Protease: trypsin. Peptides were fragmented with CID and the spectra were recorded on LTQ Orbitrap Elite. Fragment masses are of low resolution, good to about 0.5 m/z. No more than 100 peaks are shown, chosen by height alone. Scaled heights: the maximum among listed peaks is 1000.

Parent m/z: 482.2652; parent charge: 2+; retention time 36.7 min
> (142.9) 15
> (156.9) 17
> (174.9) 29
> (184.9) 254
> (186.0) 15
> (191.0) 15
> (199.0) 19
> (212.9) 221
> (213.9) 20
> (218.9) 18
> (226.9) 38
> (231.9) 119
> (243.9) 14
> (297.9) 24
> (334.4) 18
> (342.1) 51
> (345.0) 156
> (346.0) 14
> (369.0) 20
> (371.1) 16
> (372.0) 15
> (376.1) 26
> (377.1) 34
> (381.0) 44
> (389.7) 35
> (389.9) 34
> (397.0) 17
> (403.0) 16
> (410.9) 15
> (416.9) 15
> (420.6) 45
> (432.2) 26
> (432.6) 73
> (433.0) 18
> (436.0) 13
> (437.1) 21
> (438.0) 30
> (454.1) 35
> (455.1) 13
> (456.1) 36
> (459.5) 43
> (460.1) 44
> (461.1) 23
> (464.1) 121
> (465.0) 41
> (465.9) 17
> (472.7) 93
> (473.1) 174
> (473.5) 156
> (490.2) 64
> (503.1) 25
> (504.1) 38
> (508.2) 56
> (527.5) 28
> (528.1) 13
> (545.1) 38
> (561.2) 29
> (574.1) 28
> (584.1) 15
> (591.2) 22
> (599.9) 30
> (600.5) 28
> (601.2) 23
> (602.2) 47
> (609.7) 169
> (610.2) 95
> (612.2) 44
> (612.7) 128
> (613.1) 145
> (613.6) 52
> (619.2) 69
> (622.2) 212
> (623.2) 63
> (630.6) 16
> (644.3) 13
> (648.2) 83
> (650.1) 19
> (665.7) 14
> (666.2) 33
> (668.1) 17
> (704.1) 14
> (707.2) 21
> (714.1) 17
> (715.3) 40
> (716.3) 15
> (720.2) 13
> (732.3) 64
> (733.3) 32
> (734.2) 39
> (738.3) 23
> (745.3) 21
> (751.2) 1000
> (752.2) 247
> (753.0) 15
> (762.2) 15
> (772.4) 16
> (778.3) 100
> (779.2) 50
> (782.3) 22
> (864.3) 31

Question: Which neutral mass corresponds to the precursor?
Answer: The neutral mass is 962.516 Da, from (m/z − 1.00728) × 2.

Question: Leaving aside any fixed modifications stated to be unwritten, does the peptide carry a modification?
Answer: None.

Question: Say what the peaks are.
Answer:
y1 +R 174.9
y2 +G 231.9
y3 +L 345.0
y4 +Y 508.2
y5 +N 622.2
y6 +E 751.2
y7 +I 864.3
b2 +VI 212.9
b3 +E 342.1
b4 +N 456.1
b5 +Y 619.2
b6 +L 732.3
y4-H2O 490.2
y6-NH3 734.2
b4-H2O 438.0
b5-H2O 601.2
b5-NH3 602.2
b6-NH3 715.3
a2 184.9
a5 591.2
parent-H2O^2 473.1
y5 iso1 623.2
b6-NH3 iso1 716.3
y6 iso1 752.2

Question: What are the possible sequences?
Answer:
#1 VIENYLGR [99%]

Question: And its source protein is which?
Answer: Urea transport system ATP-binding protein (GGE16_002938, A0AAE2SXU1, Rhizobium leguminosarum), residues 247 to 254 (not unique: other genes encoding it, 7).

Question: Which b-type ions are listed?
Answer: b2, b3, b4, b5 and b6.